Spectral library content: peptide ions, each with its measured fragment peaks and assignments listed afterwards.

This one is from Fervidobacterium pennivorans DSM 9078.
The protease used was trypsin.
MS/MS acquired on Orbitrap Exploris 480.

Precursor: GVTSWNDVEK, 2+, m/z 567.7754
120.0809/12, 129.1021/100 (a2), 130.0859/5 (y1-NH3), 136.0757/47, 147.1124/9 (y1)
157.0972/25 (b2), 159.0915/9 (imm. W), 161.0920/9 (int TS-CO), 165.0542/8, 171.0759/5 (int TS-H2O)
175.1196/12, 182.0815/13, 185.1280/5, 186.1234/4, 189.0871/8 (int TS)
199.1797/4, 215.1382/4, 223.1555/31, 226.5340/8, 226.5655/17
240.1336/7 (b3-H2O), 246.1252/5 (int SW-CO), 251.1506/20, 258.1439/7 (b3), 274.0835/5
274.1182/4 (int SW), 276.1542/6 (y2), 295.1278/5, 345.1441/7, 364.2344/4
371.1923/3, 375.2225/6 (y3), 381.2354/6, 387.1761/4 (y6-NH3^2), 415.7069/3
416.1514/4, 425.2162/4, 440.2490/6, 490.2495/5 (y4), 503.1860/4 (int SWND)
511.3217/5, 512.7663/4, 513.2611/4, 522.2675/4, 535.2723/3
539.3192/8, 549.2750/7, 550.2652/8, 591.3051/4, 604.2971/17 (y5)
651.8163/10, 652.3094/6, 674.3826/6, 702.3832/5, 708.3480/5
708.8521/8, 719.3831/3, 720.3811/5, 764.3647/4, 772.8704/5
773.3686/8, 790.3674/27 (y6), 877.4007/23 (y7), 978.4516/23 (y8)
Reliability: 0.99

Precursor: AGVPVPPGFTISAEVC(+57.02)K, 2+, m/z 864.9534
120.0807/19 (imm. F), 129.1021/42 (y1-H2O), 130.0864/7 (y1-NH3), 133.0432/4 (imm. C(cam)), 136.0756/12
147.1127/13 (y1), 169.1334/29, 175.1188/6, 183.1130/4, 183.1491/6
197.1284/23, 199.1803/31, 215.1383/4, 216.1338/5, 226.1188/4
226.5527/13, 227.1754/30, 228.1339/7 (b3), 233.1647/4, 268.1660/4
282.1820/4, 294.1802/9 (int PVP), 297.1920/7 (a4), 307.1438/10 (y2), 312.1550/4
325.1868/22 (b4), 396.2620/9 (a5), 424.2564/7 (b5), 427.2175/4, 441.2454/4
604.7993/8 (y11^2), 613.3367/10 (int PPGFTI), 653.3287/100 (y12^2), 679.7039/6, 680.0421/4
693.3210/6 (y6), 716.3789/5, 805.9515/4, 806.4362/6, 872.4632/5
879.4515/4, 900.4465/12, 907.4489/5 (y8), 913.9847/5, 914.4830/6
946.0059/4, 971.5144/4, 999.5190/12, 1010.5441/4, 1019.0544/27
1042.5098/5, 1076.5854/5, 1077.0710/6, 1111.5388/9 (y10), 1127.1016/6
1127.5895/11, 1157.5338/6, 1159.5500/6, 1183.6193/6, 1184.1366/6
1208.5931/14 (y11), 1287.6475/4 (y12-H2O), 1305.6490/52 (y12), 1320.6058/5
Reliability: 0.99